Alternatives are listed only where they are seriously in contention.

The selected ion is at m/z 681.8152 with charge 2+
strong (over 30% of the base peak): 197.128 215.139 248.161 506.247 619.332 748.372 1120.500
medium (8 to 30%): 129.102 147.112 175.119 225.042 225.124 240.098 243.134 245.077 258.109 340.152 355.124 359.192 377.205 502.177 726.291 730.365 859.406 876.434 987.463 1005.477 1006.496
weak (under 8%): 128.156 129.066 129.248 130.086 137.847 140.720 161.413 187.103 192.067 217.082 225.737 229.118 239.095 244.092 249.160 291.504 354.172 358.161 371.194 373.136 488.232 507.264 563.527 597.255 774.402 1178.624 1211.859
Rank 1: ELDEQELEETK
Posterior probability: 99%
PTMs: none; Calculated monoisotopic mass: 1361.6198 Da; Matched intensity: 79%
Assignments: 129.102 y(1)-H2O; 130.086 y(1)-NH3; 147.112 y(1); 215.139 a(2); 217.082 internal-DE-CO; 225.124 b(2)-H2O; 229.118 internal-LD; 240.098 internal-EQ-H2O; 243.134 b(2); 245.077 internal-DE; 248.161 y(2); 258.109 internal-EQ; 340.152 b(3)-H2O; 355.124 internal-DEQ-H2O; 358.161 b(3); 359.192 y(3)-H2O; 371.194 internal-QEL; 373.136 internal-DEQ; 377.205 y(3); 488.232 y(4)-H2O; 502.177 internal-DEQE; 506.247 y(4); 597.255 b(5)-H2O; 619.332 y(5); 726.291 b(6)-H2O; 730.365 y(6)-H2O; 748.372 y(6); 859.406 y(7)-NH3; 876.434 y(7); 987.463 y(8)-H2O; 1005.477 y(8); 1120.500 y(9)

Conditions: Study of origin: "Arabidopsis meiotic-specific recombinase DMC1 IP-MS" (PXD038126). The biological source of the sample is Arabidopsis thaliana. Enzyme: trypsin. Instrument: Orbitrap Fusion Lumos, HCD.